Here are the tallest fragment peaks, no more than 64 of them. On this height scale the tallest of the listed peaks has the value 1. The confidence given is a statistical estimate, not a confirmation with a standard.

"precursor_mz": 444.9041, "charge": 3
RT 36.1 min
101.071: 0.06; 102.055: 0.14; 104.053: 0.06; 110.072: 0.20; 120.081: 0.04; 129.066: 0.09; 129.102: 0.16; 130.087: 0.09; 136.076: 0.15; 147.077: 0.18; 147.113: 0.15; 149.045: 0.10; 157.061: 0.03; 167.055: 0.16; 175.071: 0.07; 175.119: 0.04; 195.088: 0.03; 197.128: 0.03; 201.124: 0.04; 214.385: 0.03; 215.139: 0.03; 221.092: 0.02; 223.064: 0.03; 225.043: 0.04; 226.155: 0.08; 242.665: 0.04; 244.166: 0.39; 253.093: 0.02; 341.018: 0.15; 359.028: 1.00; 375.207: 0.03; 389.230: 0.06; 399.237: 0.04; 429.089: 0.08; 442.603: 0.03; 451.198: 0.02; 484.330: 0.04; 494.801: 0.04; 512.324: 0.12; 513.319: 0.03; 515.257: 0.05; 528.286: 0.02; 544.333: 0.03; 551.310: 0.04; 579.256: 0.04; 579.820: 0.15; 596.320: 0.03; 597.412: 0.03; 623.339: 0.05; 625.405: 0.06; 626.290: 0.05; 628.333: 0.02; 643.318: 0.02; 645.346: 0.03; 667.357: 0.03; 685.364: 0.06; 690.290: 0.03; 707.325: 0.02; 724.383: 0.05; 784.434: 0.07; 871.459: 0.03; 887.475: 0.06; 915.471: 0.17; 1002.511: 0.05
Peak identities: y1 +K 147.11; y2 +P 244.17; y3 +M 375.21; y10++ 551.31; y11++ +G 579.82; y12++ +S 623.34; b2 +SS 175.07; y1-H2O 129.10; y1-NH3 130.09; y2-H2O 226.16; y6-NH3 685.36; b2-H2O 157.06; a2 147.08; Imm-E 102.06; Imm-M 104.05
Interpretation: SSGATRAVEVMPK (99%)
Modifications: none
Chemical formula: C55H97N17O19S
Error: +2.8 ppm
Bonds covered: 6 of 12
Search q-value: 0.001
Measured neutral mass: 1331.690 Da
Termini: one end was not made by the enzyme
Stretches of unproven order: A4-V10

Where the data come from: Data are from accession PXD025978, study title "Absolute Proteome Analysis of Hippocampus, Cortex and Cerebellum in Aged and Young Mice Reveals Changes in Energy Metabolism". The sample was sourced from Mus musculus. The sample: strain: C57BL/10J; extract: SDS lysate, MED FASP LysC and trypsin digest. The digesting enzyme was trypsin. Instrument: Q Exactive HF, HCD.